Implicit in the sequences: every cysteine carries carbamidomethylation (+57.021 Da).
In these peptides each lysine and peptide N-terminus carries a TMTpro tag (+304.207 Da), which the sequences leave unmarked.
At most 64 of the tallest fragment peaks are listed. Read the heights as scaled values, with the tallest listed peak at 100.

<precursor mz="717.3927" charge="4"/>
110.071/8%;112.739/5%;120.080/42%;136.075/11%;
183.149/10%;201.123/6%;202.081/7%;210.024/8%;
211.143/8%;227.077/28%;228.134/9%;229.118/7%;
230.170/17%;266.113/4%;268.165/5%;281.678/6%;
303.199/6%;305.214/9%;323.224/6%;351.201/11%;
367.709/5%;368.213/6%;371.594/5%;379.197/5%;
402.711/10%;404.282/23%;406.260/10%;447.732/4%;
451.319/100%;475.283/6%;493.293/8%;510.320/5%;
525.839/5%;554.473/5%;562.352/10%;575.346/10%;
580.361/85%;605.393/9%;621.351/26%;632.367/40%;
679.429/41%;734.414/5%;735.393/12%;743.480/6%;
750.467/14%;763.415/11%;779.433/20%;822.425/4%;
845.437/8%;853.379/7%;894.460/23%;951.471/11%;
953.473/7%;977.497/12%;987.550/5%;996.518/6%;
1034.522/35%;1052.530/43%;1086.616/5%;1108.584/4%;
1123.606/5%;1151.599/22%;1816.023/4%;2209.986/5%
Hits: {"VGNGFESGVVQGPLIDDQAVEK": "99%"}
Modifications: only the fixed ones
Chemical formula: C114[13C]14H206N28[15N]4O41
Error: +1.7 ppm
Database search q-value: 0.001
Neutral mass: 2865.542 Da
Stretches of unproven order: G2-N3, E6-G8, V10-I15, D16-Q18
Peak identities:
* 451.319 = y1
* 580.361 = y2
* 679.429 = y3
* 750.467 = y4
* 1108.584 = y7
* 404.282 = b1
* 575.346 = b3
* 632.367 = b4
* 779.433 = b5
* 1052.530 = b8
* 1151.599 = b9
* 562.352 = y2-H2O
* 281.678 = y2-H2O^2
* 977.497 = b7-H2O
* 1034.522 = b8-H2O
* 1123.606 = a9
* 183.149 = int. PL-CO
* 201.123 = int. ID-CO
* 211.143 = int. PL
* 228.134 = int. VQ
* 229.118 = int. ID
* 268.165 = int. GPL
* 120.080 = immonium F
* 305.214 = tag ion

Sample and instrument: Enzyme used for proteolysis: trypsin. Instrument: Orbitrap Exploris 480. Fragment m/z values are singly charged equivalents where a charge could be assigned, and as recorded otherwise.